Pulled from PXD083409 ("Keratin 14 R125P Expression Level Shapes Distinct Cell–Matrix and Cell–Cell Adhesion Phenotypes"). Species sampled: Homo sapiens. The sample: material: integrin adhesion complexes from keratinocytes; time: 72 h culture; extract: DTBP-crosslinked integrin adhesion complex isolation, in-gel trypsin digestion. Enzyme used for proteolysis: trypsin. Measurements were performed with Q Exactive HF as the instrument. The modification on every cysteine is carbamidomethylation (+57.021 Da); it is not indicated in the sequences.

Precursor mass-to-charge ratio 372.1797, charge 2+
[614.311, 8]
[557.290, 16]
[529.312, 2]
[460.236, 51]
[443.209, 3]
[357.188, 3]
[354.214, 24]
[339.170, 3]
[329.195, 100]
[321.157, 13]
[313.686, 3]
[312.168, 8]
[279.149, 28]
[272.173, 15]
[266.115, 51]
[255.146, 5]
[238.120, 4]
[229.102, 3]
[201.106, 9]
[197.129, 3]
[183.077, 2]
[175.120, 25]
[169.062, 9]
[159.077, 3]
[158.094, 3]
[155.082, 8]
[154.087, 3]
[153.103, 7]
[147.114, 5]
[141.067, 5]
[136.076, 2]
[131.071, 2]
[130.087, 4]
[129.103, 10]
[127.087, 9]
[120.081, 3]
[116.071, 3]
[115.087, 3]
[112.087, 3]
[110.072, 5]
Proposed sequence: EGPMGPR, probability 0.99
Modifications: none
Molecular formula: C30H50N10O10S
Share of listed intensity explained: 77%
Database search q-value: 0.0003
Neutral mass: 742.345 Da
Order taken from the database: none
Peak identities: imm(R-NH3) 112.09; int. GP-CO 127.09; int. GP 155.08; y(1)-NH3 158.09; a(2) 159.08; b(2)-H2O 169.06; y(1) 175.12; int. PM-CO 201.11; int. PM 229.10; y(2)-NH3 255.15; b(3)-H2O 266.12; y(2) 272.17; y(5) 2+ 279.15; y(3)-NH3 312.17; y(3) 329.20; y(4)-NH3 443.21; y(4) 460.24; y(5) 557.29; y(6) 614.31